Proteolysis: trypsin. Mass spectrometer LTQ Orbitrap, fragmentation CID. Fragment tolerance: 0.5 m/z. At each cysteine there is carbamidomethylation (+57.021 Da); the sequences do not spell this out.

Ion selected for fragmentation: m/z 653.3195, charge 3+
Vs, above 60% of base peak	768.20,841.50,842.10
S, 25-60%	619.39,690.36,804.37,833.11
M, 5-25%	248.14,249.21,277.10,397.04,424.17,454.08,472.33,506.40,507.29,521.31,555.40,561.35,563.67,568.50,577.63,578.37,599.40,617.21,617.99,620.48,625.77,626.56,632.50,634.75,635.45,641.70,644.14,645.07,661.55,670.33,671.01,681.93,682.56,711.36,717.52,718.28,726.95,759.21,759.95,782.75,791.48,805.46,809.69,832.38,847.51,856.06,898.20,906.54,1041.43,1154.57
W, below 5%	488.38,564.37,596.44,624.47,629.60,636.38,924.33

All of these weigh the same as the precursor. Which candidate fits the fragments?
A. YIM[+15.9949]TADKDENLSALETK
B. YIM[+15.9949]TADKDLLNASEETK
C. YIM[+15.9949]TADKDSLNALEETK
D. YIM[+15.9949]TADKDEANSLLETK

C, namely YIM[+15.9949]TADKDSLNALEETK. b and y ion matches: 16 for A, 16 for B, 25 for C and 19 for D.

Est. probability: 99%
Peak assignments: 248.14 y2; 249.21 a2; 277.10 b2; 424.17 b3; 488.38 y4-H2O; 506.40 y4; 521.31 b9++; 561.35 y15+++; 577.63 b10++; 596.44 b5; 619.39 y5; 620.48 y5 iso1; 624.47 y11++; 625.77 b11-H2O++; 634.75 b11++; 661.55 b12-H2O++; 670.33 b12++; 681.93 y12++; 690.36 y6; 711.36 b6; 717.52 y13++; 726.95 b13++; 768.20 y14++; 791.48 b14++; 804.37 y7; 805.46 y7 iso1; 832.38 y15-H2O++; 841.50 y15++; 856.06 b15++; 898.20 y16++; 906.54 b16++; 1041.43 b9; 1154.57 b10